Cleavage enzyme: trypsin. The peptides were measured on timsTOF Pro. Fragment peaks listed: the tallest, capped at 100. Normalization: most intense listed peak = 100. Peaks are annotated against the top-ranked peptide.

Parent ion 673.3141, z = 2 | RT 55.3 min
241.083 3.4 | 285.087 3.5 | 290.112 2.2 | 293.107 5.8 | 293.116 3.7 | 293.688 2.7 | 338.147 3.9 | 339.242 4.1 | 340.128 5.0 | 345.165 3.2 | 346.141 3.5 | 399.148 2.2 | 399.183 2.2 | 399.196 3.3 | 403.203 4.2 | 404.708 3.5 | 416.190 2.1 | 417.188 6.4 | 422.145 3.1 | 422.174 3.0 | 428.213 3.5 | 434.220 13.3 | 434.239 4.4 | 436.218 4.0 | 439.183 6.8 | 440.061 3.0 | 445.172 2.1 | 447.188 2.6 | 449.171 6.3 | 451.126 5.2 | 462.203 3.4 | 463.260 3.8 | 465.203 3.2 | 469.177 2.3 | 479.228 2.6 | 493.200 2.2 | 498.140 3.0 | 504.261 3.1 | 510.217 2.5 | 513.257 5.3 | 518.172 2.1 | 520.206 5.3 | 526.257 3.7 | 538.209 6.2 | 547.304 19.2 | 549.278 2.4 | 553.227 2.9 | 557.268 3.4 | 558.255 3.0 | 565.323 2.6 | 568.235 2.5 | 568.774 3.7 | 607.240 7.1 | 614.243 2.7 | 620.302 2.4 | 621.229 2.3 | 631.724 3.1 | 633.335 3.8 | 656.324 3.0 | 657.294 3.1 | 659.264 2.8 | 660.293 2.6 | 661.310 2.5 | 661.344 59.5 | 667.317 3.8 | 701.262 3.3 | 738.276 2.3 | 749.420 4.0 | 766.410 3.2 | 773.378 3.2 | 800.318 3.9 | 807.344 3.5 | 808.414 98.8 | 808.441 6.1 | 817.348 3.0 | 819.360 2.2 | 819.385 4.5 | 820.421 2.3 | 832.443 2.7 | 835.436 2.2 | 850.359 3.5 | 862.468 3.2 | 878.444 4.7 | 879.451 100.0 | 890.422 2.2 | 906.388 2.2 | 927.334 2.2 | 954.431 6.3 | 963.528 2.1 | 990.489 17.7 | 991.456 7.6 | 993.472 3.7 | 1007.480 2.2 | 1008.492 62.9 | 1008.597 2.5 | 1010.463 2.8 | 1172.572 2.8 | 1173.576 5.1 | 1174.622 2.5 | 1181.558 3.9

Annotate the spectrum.
434.220 [y3 +QMR], 547.304 [y4 +I], 661.344 [y5 +N], 808.414 [y6 +F], 404.708 [y6²⁺], 879.451 [y7 +A], 1008.492 [y8 +E], 538.209 [b5], 417.188 [y3-NH3], 990.489 [y8-H2O], 991.456 [y8-NH3], 449.171 [b4-H2O], 520.206 [b5-H2O], 510.217 [a5], 293.116 [int(YE)]

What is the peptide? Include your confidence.
- SSYEAFNIQMR 0.99

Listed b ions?
b5.

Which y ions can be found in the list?
y3, y4, y5, y6, y7 and y8.

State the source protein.
Mucin-5AC (A0A8C7Q865, Oncorhynchus mykiss), residues 69 to 79 (other genes whose proteins hold it: 9).